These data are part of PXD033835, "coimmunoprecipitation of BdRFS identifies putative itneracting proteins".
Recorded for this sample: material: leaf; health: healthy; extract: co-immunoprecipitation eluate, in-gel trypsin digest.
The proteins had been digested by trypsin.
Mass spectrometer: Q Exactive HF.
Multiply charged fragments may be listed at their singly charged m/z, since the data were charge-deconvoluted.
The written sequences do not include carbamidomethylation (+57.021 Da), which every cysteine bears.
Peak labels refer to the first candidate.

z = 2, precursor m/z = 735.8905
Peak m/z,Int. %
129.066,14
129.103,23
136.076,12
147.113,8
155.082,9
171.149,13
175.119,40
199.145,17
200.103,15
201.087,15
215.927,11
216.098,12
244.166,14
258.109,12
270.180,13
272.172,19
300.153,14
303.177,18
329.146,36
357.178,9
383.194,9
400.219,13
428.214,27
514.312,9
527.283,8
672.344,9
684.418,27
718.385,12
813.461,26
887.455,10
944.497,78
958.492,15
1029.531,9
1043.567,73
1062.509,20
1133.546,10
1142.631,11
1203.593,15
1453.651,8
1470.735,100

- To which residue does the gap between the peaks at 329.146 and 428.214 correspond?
  With a residue mass of 99.068, valine (V) matches the gap of 99.068.

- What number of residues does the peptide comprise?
  The peptide is 14 residues long.

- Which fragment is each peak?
  y1: 175.12
y2: 272.17
y4: 514.31
y6: 684.42
y7: 813.46
y8: 944.50
y9: 1043.57
y10: 1142.63
b2: 129.07
b3: 200.10
b4: 329.15
b5: 428.21
b6: 527.28
a5: 400.22
internal VV-CO: 171.15
internal VV: 199.15
internal AE: 201.09
internal GAE: 258.11
internal AEV: 300.15
internal GAEV: 357.18

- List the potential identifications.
  1. AGAEVVMEAVNKPR: confident, 99%